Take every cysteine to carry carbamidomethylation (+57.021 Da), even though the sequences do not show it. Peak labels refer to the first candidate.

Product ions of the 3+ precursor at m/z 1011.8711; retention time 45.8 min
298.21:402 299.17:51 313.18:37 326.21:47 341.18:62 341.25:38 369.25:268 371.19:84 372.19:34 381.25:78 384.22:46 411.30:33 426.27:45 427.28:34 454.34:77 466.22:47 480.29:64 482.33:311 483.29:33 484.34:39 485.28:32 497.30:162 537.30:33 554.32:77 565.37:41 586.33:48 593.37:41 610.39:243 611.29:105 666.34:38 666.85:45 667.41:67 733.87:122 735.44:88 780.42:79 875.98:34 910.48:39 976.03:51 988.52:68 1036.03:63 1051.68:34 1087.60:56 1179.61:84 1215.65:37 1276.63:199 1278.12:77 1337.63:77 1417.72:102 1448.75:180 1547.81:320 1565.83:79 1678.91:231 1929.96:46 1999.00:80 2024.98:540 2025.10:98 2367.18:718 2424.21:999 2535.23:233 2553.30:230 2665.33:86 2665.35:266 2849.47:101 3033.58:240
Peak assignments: 611.29 (y5), 1337.63 (y12), 1999.00 (y19), 2367.18 (y23), 2424.21 (y24 +G), 1276.63 (y25(2+) +Q), 2665.35 (y26 +L), 2849.47 (y28 +LA), 298.21 (b3 +ALL), 369.25 (b4 +A), 482.33 (b5 +L), 610.39 (b6 +Q), 667.41 (b7 +G), 2535.23 (y25-17), 593.37 (b6-17), 341.25 (a4), 454.34 (a5), 3033.58 (p), 299.17 (internal LQG), 313.18 (internal ALQ), 411.30 (internal LLAL), 426.27 (internal LALQ)
Peptide call: ALLALQGPEAAAVLAAHVPEAAQMVFMDAK - 0.90
Modifications: none
Elemental formula: C136H221N35O39S2
Calculated mass: 3032.5827 Da
Mass error: +2.9 ppm
Share of listed intensity explained: 55%
Cleavages seen: 9 of 29
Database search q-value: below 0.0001
Taxon: Caulobacter vibrioides
Neutral mass: 3032.591 Da
Order not fixed by the main ion series: A1-L2, P8-A11, A12-V18, P19-V25, F26-K30

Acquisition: organism=Caulobacter vibrioides NA1000. Sample details: strain: NA1000; material: whole cells. Protease used: trypsin. The instrument used was timsTOF Pro.